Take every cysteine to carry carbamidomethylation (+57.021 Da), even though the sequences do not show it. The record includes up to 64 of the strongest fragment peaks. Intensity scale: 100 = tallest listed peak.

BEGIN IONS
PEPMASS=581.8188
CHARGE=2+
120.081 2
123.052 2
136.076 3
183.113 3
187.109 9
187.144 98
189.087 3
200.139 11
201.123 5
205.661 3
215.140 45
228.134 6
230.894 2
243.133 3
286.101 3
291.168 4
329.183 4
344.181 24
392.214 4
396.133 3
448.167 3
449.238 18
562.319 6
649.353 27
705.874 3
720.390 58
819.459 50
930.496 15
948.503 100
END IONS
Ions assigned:
* 948.503 = y10
* 187.144 = a2
* 720.390 = y8
* 819.459 = y9
* 215.140 = b2
* 649.353 = y7
* 344.181 = b3
* 449.238 = y5
* 930.496 = y10-18
* 562.319 = y6
* 201.123 = int SL
* 329.183 = int ASLG
* 291.168 = y3
* 392.214 = y4
* 243.133 = int LE
* 183.113 = int SL-18
First choice: TLEVASLGTGSK
Confidence in the match: 99%
Precursor mass error: -0.9 ppm
Explained intensity: 90%
Measured neutral mass: 1161.623 Da
Order not shown by the fragments: T1-L2, G10-K12

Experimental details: Species listed for the study: Spodoptera frugiperda and Trichoplusia ni. Digest: trypsin. Fragment m/z values are singly charged equivalents where a charge could be assigned, and as recorded otherwise.